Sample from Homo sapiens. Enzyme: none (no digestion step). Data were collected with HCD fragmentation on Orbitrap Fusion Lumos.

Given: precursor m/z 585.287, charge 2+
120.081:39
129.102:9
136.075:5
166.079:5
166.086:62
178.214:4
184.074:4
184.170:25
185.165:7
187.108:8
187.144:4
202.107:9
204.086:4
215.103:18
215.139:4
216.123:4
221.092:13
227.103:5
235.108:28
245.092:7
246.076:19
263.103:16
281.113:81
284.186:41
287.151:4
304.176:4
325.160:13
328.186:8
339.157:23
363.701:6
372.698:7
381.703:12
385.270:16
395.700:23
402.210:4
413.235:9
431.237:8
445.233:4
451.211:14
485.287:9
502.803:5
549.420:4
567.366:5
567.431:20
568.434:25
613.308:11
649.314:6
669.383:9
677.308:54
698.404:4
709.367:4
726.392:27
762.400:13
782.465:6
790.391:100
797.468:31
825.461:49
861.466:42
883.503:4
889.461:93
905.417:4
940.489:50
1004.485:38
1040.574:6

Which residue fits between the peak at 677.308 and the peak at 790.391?
Gap 113.083: leucine or isoleucine (L/I), residue mass 113.084.

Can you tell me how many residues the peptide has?
Its length is 9 residues.

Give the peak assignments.
166.086: y1
281.113: y2
304.176: b2
451.211: b3
677.308: b5
339.157: b5(2+)
790.391: b6
395.700: b6(2+)
889.461: b7
445.233: b7(2+)
1004.485: b8
263.103: y2-18
287.151: b2-17
613.308: b5-64
726.392: b6-64
825.461: b7-64
940.489: b8-64
649.314: a5
762.400: a6
861.466: a7
187.108: VD-28 internal
215.103: VD internal
227.103: PE internal
328.186: LVD internal
120.081: imm(F)

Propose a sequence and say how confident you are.
FRM[Oxidation]PELVDF
Certainty: almost certain